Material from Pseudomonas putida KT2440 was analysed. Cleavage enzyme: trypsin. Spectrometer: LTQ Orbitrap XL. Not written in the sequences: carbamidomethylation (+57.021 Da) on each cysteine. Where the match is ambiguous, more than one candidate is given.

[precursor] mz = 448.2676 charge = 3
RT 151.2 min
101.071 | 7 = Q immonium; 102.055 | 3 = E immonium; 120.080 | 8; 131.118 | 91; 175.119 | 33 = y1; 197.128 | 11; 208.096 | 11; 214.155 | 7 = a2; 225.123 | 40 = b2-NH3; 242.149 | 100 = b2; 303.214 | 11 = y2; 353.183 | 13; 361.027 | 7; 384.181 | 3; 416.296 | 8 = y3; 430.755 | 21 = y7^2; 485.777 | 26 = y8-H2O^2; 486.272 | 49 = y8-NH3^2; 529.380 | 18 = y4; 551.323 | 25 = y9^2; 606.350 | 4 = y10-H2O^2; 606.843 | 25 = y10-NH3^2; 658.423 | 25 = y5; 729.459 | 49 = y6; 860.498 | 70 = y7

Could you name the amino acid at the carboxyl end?
R, arginine.

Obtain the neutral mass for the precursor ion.
It is 1341.781 Da, since (m/z − 1.00728) × 3 gives that value.

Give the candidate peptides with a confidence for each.
1) LQLQMAELIKR, 0.99

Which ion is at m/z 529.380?
What appears at m/z 529.380 is y4, namely the last 4 residues (LIKR), charge 1+.

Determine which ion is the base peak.
mz=242.149; ion=b2; description=the first 2 residues (LQ), charge 1+

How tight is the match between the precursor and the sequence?
We calculate m/z 448.2674, so the error is +0.5 ppm.

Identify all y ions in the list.
y1, y2, y3, y4, y5, y6, y7 and y9.